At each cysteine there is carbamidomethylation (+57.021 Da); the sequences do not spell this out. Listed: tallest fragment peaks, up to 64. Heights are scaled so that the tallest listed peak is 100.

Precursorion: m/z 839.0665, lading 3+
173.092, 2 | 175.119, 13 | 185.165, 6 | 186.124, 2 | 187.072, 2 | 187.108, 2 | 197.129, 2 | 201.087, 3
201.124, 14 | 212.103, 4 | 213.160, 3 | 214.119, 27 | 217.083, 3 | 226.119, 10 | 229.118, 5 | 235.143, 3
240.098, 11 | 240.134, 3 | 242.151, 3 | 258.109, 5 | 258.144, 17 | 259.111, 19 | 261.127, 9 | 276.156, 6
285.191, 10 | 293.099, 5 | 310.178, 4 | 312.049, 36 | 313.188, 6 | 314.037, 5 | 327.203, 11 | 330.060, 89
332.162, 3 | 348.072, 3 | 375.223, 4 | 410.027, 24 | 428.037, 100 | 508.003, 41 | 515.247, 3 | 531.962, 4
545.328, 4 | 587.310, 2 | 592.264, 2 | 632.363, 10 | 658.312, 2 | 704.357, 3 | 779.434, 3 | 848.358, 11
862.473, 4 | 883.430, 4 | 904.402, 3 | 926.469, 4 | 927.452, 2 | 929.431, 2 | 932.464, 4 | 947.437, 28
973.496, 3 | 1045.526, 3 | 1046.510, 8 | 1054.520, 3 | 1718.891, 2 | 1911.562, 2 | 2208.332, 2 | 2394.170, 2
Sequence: AM(+15.99)TYHLDVVSAEQQM(+15.99)FSGLVEK
Confidence: highly likely
Formula: C109H171N27O37S2 | Cleavages seen: 10 of 21 | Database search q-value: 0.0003 | Precursor neutral mass: 2514.178 Da
Peak annotations: 258.14 (y2-H2O), 276.16 (y2), 375.22 (y3), 545.33 (y5), 632.36 (y6), 658.31 (b12-H2O++), 779.43 (y7), 848.36 (b7), 862.47 (y8-CH4SO), 883.43 (y16-NH3++), 926.47 (y8), 929.43 (b8-H2O), 947.44 (b8), 1046.51 (b9), 1054.52 (y9)

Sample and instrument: Digested with trypsin.